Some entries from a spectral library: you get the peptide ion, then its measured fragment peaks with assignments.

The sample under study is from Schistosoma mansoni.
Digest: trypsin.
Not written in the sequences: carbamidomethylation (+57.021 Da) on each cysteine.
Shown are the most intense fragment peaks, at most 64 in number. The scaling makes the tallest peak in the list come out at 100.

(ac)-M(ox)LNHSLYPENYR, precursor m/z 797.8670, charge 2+
110.07 / 67 "immonium H"
120.08 / 70
129.10 / 82
130.09 / 34
136.08 / 100 "immonium Y"
138.06 / 9
143.12 / 10
147.11 / 59
159.09 / 10
171.11 / 12
173.13 / 13
175.12 / 52 "y1"
185.09 / 14
190.05 / 20 "b1"
197.13 / 8
201.12 / 27
203.10 / 10
213.09 / 8
215.14 / 10
227.10 / 9
228.13 / 10
229.12 / 24
231.10 / 9
234.14 / 11
242.15 / 15
242.19 / 9
249.16 / 9
260.20 / 53
270.14 / 12
277.15 / 10
283.14 / 83
294.18 / 8
311.14 / 84
315.18 / 11
355.16 / 23
375.22 / 31
376.18 / 11
383.16 / 8
392.18 / 27
451.23 / 11
452.22 / 15 "y3"
488.31 / 25
489.24 / 8
503.21 / 9
539.25 / 70
547.30 / 9
577.28 / 12
624.34 / 9
628.38 / 45
661.32 / 12
662.34 / 9
678.32 / 56 "y5"
763.39 / 18
774.41 / 13
775.43 / 10
841.38 / 27 "y6"
945.55 / 65
954.46 / 35 "y7"
962.44 / 14
1041.51 / 70 "y8"
1160.63 / 12
1161.61 / 14
1178.55 / 9 "y9"
1444.70 / 10
Assignment confidence: 99%

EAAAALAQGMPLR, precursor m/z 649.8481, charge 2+
101.07 / 20 "immonium Q"
102.06 / 25 "a1"
110.07 / 61
115.09 / 14
120.08 / 100
129.10 / 84
130.09 / 23
136.08 / 66
143.08 / 22
147.11 / 30
149.02 / 31
155.08 / 13
157.13 / 15
169.13 / 11
173.09 / 23 "a2"
173.13 / 62
175.12 / 83 "y1"
183.08 / 13 "b2-H2O"
183.15 / 15
185.13 / 13
187.11 / 16
197.13 / 12
199.18 / 16
201.09 / 34 "b2"
201.12 / 28
211.14 / 11
214.12 / 19 "internal AAA"
215.14 / 15
217.14 / 15
219.11 / 53
219.15 / 16
226.12 / 20
247.11 / 11
254.11 / 24 "b3-H2O"
255.13 / 12
261.16 / 12
265.12 / 15
267.12 / 35
272.12 / 36 "b3"
288.20 / 13 "y2"
297.15 / 17
302.15 / 12
315.17 / 28 "a4"
319.17 / 26
325.15 / 38 "b4-H2O"
343.16 / 17 "b4"
368.23 / 35 "y3-NH3"
385.25 / 31 "y3"
396.19 / 21 "b5-H2O"
450.21 / 54
563.30 / 90
573.32 / 37 "y5"
616.38 / 18
676.38 / 21
701.38 / 40 "y6"
767.33 / 14
772.41 / 86 "y7"
867.47 / 16
881.37 / 36
885.50 / 59 "y8"
956.53 / 49 "y9"
994.46 / 21 "b11-NH3"
1027.57 / 28 "y10"
1059.57 / 11
Assignment confidence: 99%

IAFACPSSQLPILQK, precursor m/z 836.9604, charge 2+
120.08 / 40 "immonium F"
129.10 / 11 "y1-H2O"
130.09 / 8 "y1-NH3"
133.04 / 18 "immonium C(cam)"
136.08 / 6
147.11 / 11 "y1"
157.13 / 10 "a2"
159.09 / 4
175.12 / 6
183.15 / 4 "internal LP-CO"
185.13 / 22 "b2"
198.85 / 7
211.14 / 10 "internal LP"
219.11 / 13 "internal AF"
228.13 / 5
232.08 / 6 "internal AC"
236.14 / 5
240.13 / 3
242.15 / 5 "internal QL"
246.13 / 13
258.15 / 12 "y2-NH3"
274.12 / 7
275.17 / 6 "y2"
287.18 / 9
290.15 / 9 "internal AFA"
299.17 / 5
315.18 / 4
324.23 / 6 "internal LPI"
332.20 / 27 "b3"
345.16 / 7
359.17 / 7
371.17 / 7
375.24 / 5 "a4"
379.14 / 9 "internal FAC"
388.26 / 12 "y3"
396.01 / 4
396.06 / 4
396.09 / 4
400.18 / 9 "internal PSSQ"
403.23 / 10 "b4"
423.20 / 5
450.18 / 4 "internal AFAC"
452.28 / 9 "internal QLPI"
485.27 / 5
513.26 / 9 "internal PSSQL"
590.24 / 4
598.39 / 83 "y5"
673.30 / 4
711.48 / 13 "y6"
718.37 / 9
723.40 / 7
846.42 / 4
926.57 / 7 "y8"
964.55 / 5
1013.59 / 12 "y9"
1081.45 / 4
1110.65 / 100 "y10"
1228.53 / 6
1270.69 / 14 "y11"
1286.60 / 12
1341.71 / 4 "y12"
1399.69 / 3
1584.24 / 23
1584.46 / 8
Assignment confidence: 99%